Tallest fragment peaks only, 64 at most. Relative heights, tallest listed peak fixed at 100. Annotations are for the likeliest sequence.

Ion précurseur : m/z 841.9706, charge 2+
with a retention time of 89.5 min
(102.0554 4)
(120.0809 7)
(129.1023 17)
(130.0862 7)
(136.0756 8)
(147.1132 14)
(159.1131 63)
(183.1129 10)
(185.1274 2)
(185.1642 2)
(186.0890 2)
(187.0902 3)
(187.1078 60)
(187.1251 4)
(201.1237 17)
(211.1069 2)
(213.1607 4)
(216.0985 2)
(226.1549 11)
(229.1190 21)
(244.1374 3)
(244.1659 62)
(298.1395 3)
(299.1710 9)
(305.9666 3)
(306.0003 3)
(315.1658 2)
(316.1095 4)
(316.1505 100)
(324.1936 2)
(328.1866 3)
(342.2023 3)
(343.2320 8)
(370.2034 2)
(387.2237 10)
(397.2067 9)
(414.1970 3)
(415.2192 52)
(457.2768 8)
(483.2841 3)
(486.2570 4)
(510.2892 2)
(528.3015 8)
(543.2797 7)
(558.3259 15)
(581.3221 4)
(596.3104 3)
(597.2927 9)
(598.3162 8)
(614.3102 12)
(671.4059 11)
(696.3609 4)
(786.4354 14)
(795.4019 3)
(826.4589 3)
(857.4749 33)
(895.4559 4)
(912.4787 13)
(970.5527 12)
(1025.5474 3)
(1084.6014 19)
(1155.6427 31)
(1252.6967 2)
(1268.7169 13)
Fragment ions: 147.1132 is y1 +K, 244.1659 is y2 +P, 343.2320 is y3 +V, 457.2768 is y4 +N, 558.3259 is y5 +T, 671.4059 is y6 +L, 786.4354 is y7 +D, 857.4749 is y8 +A, 970.5527 is y9 +L, 1084.6014 is y10 +N, 1155.6427 is y11 +A, 1268.7169 is y12 +I, 187.1078 is b2 +SV, 316.1505 is b3 +E, 415.2192 is b4 +V, 528.3015 is b5 +I, 826.4589 is b8 +ANL, 129.1023 is y1-H2O, 130.0862 is y1-NH3, 226.1549 is y2-H2O, 298.1395 is b3-H2O, 397.2067 is b4-H2O, 510.2892 is b5-H2O, 581.3221 is b6-H2O, 696.3609 is b7-NH3, 159.1131 is a2, 387.2237 is a4, 185.1274 is internal-IA, 185.1642 is internal-VI-CO, 186.0890 is internal-AN, 201.1237 is internal-VE-CO, 211.1069 is internal-VE-H2O, 213.1607 is internal-VI, 216.0985 is internal-TN, 229.1190 is internal-VE, 299.1710 is internal-IAN, 315.1658 is internal-TNV, 324.1936 is internal-EVI-H2O, 328.1866 is internal-VEV, 342.2023 is internal-EVI, 414.1970 is internal-NLAD, 102.0554 is immonium E
Suggested sequence: SVEVIANLADLTNVPK (confident, 99%)
Modifications: none; Molecular formula: C74H127N19O25; Theoretical neutral mass: 1681.9251 Da; Explained intensity: 85%; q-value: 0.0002; Source protein: Ethanolamine acetaldehyde oxydoreductase (eutE, Q187M7); Precursor neutral mass: 1681.927 Da; Residues the ladder does not order: S1-V2

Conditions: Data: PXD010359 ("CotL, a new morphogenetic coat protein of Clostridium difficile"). The sample is from Clostridioides difficile 630. Recorded for this sample: strain: 630; material: spores; extract: total spore proteins, urea 8 M. Protease: trypsin. The spectra come from Q Exactive HF, and fragmentation was by HCD.